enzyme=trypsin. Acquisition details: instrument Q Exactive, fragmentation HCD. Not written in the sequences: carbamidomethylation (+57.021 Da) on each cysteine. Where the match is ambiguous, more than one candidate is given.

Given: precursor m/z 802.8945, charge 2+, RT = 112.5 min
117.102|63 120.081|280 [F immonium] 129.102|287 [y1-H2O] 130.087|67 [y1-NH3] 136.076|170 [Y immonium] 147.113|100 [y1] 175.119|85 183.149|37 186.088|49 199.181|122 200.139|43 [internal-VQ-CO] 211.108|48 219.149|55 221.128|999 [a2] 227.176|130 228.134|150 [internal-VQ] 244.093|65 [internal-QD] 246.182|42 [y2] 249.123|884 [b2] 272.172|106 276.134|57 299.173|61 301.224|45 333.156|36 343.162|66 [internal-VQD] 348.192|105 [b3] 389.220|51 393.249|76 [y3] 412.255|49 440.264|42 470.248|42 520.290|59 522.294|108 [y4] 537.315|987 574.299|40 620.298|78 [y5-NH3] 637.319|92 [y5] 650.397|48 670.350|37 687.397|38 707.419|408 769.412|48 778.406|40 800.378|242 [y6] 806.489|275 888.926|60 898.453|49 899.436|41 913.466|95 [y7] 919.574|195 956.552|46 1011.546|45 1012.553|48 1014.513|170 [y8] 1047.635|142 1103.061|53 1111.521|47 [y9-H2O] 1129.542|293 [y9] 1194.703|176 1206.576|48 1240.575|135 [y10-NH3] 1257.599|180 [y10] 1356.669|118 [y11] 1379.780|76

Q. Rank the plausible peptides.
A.
- TFVQDTIYDEFVK 99%
Apparently also in the isolation window: LLGQFQLVGIPPAPR, charge 2, m/z 803.47; its peaks: y1 175.119, b2 227.176, y2 272.172, b4 412.255, y4 440.264, y5 537.315, y6 650.397, y7 707.419, y8 806.489, y9 919.574, b9 956.552, y10 1047.635, y11 1194.703, y13 1379.780